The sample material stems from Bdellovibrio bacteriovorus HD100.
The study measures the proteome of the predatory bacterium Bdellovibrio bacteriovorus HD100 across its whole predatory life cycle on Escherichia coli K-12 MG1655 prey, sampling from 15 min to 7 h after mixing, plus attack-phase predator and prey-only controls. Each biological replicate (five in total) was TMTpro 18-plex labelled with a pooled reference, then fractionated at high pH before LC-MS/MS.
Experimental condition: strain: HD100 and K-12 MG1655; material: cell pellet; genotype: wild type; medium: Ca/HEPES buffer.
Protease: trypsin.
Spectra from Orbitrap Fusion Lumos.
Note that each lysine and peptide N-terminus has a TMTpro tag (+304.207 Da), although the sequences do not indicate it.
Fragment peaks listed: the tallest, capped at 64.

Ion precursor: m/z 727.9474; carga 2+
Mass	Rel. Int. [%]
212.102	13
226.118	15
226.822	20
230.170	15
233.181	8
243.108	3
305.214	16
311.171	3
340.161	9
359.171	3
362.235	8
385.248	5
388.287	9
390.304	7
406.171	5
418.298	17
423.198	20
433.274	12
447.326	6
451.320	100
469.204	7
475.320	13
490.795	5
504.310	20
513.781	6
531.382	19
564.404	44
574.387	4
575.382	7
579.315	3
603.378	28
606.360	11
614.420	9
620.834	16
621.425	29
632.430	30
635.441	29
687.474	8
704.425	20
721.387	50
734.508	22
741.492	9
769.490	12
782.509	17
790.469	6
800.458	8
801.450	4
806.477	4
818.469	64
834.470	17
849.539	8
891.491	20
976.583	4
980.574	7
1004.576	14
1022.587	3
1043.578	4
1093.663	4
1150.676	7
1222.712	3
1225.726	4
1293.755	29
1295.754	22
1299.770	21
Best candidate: GLMDIGIK
Estimated confidence: high
Modifications: only the fixed ones
Elemental formula: C53[13C]14H117N11[15N]4O17S
Precursor error: -1.5 ppm
Explained intensity: 39%
Cleavages seen: 7 of 7
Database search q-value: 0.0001
Source protein: AMP-ligase (Bd3151, Q6MIK4)
Stretches of unproven order: none
Ions assigned:
451.32	y1
721.39	b4
564.40	y2
621.43	y3
734.51	y4
891.49	b6
834.47	b5
305.21	whole tag
1004.58	b7
475.32	b2
606.36	b3
362.24	b1
849.54	y5
980.57	y6
447.33	a2
490.80	y6^2
806.48	a5
976.58	a7
1093.66	y7